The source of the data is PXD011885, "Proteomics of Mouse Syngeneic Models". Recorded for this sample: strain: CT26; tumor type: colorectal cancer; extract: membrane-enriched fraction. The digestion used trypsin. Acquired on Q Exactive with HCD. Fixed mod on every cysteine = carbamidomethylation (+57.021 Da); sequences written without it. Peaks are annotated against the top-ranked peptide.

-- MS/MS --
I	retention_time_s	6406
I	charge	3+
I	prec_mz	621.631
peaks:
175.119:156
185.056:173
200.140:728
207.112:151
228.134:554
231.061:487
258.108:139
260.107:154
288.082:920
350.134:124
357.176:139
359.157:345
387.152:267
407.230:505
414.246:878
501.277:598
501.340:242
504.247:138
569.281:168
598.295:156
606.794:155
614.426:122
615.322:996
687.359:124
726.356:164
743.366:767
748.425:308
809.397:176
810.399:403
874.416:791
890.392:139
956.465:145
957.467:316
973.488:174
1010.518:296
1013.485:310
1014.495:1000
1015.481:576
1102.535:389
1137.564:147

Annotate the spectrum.
175.119	y1
414.246	y4
501.277	y5
615.322	y6
874.416	y8
973.488	y9
1102.535	y10
231.061	b2
288.082	b3
387.152	b4
890.392	b8
598.295	y6-NH3
726.356	y7-NH3
956.465	y9-NH3
606.794	y11-H2O++
359.157	a4
200.140	int. VQ-CO
228.134	int. VQ
258.108	int. QE
260.107	int. MQ
357.176	int. VQE
504.247	int. FVQE

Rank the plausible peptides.
DDGVFVQEVMQNSPAAR - near certain, 99%

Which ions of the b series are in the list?
b2, b3, b4 and b8.

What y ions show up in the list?
y1, y4, y5, y6, y8, y9 and y10.

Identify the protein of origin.
AHNAK nucleoprotein (Ahnak, E9Q616), residues 30 to 46.

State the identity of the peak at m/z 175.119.
It is y1 at m/z 175.119: the last residue (R), charge 1+.